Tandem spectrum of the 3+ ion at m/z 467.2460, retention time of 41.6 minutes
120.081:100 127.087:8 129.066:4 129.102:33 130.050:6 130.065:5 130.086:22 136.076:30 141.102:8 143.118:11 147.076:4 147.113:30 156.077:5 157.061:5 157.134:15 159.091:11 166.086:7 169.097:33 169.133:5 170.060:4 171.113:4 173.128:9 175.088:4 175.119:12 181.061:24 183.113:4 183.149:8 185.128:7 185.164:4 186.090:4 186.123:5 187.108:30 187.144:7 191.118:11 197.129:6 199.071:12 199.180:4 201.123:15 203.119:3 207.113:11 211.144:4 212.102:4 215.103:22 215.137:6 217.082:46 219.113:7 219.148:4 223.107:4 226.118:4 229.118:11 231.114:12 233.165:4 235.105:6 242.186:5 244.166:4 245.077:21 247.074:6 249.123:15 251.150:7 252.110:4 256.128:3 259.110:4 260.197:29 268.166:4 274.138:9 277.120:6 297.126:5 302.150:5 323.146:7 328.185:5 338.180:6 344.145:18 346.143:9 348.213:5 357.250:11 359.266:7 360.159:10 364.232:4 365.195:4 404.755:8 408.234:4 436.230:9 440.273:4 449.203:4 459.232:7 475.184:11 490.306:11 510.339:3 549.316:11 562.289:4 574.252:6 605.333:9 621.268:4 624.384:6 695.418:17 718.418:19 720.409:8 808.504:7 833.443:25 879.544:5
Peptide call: DEEFALANHLIK (near certain, 99%)
Modified residues: none; Monoisotopic mass: 1398.7143 Da; Precursor mass error: +1.3 ppm; Intensity explained: 35%; Bonds covered: 9 of 11; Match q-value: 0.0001; Precursor neutral mass: 1398.716 Da; Termini: one end was not made by the enzyme; Order taken from the database: D1-E2, E3-F4
Labelled peaks: 120.081 is imm F | 217.082 is a2 | 129.102 is y1-H2O | 147.113 is y1 | 260.197 is y2 | 130.086 is y1-NH3 | 245.077 is b2 | 695.418 is y6 | 436.230 is internal LANH | 404.755 is y7++ | 187.144 is y3++ | 808.504 is y7 | 323.146 is internal ANH | 624.384 is y5 | 879.544 is y8 | 242.186 is y2-H2O | 348.213 is y6++ | 365.195 is internal NHL | 364.232 is internal HLI | 440.273 is y8++ | 510.339 is y4

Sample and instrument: This sample is of Mus musculus origin. Sample details: material: kidney mitochondrial membranes; genotype: Ndufs4 knockout (-/-); health: Leigh syndrome model; time: age 4-5 weeks. Protease for the digest: trypsin. How were the spectra acquired? On Q Exactive HF, using HCD.